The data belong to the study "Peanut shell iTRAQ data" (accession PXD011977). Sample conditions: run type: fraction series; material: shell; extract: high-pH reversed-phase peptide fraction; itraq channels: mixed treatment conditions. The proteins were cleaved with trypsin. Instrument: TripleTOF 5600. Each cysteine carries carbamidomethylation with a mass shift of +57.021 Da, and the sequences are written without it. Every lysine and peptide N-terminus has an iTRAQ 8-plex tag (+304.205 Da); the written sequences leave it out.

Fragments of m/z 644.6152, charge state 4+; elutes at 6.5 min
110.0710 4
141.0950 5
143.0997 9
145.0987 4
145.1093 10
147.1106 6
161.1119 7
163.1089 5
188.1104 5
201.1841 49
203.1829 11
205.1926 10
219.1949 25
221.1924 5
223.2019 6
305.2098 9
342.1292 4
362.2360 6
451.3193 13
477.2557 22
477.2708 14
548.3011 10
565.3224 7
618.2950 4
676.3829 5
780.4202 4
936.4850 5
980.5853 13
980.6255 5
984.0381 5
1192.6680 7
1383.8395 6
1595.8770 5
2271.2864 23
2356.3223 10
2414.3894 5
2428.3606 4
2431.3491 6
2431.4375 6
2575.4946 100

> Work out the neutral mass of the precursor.
Take the m/z, subtract 1.00728, multiply what remains by 4, and you get 2574.432 Da.

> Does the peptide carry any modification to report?
None.

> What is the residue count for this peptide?
Residues: 12.

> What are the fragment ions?
451.3193 y1, 1383.8395 y6, 362.2360 b1, 477.2557 b2, 548.3011 b3, 980.5853 b4, 1192.6680 b6, 2575.4946 precursor

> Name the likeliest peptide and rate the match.
#1 GDAKPDEEELKK 99%

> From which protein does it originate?
Bet v I/Major latex protein domain-containing protein (Ahy_B01g055598, A0A445AWT1), residues 123 to 134 (shared; other genes: 2).